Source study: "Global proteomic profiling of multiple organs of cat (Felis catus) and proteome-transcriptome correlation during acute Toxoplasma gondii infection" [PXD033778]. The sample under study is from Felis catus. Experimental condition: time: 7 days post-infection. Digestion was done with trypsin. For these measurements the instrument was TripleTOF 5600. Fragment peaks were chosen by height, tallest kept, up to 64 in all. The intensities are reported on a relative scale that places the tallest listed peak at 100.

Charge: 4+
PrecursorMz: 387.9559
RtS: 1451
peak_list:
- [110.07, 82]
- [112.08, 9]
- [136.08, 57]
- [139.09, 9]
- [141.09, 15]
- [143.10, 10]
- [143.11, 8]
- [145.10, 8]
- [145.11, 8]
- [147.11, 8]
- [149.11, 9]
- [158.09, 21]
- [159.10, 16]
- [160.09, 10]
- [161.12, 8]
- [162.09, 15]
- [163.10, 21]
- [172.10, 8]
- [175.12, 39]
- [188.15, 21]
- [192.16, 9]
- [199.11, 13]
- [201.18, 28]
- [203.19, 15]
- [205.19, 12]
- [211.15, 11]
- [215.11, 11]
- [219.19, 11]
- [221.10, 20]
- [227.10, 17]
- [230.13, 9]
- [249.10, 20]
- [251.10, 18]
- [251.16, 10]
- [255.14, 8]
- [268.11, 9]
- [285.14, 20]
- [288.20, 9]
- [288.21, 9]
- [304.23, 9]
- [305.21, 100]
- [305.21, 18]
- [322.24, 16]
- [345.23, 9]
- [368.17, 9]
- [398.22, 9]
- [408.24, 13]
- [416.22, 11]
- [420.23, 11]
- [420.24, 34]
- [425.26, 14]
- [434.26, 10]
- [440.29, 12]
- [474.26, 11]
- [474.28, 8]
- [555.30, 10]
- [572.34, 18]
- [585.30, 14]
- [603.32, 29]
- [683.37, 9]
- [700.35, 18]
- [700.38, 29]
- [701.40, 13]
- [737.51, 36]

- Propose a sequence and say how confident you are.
  (+304.21)-DYEHQFHLR
Confidence: fairly high

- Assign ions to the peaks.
  175.12 [y1], 288.20 [y2], 425.26 [y3], 572.34 [y4], 700.38 [y5], 420.24 [b1], 158.09 [y1-NH3], 408.24 [y3-NH3], 683.37 [y5-NH3], 555.30 [a2], 398.22 [internal-FHL], 110.07 [H immonium], 136.08 [Y immonium], 305.21 [tag ion]

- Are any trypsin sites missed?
  The peptide contains none.

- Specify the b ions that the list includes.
  b1.

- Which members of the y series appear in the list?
  y1, y2, y3, y4 and y5.

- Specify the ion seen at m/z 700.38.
  m/z 700.38 is assigned as y5, that is, the last 5 residues (QFHLR), charge 1+.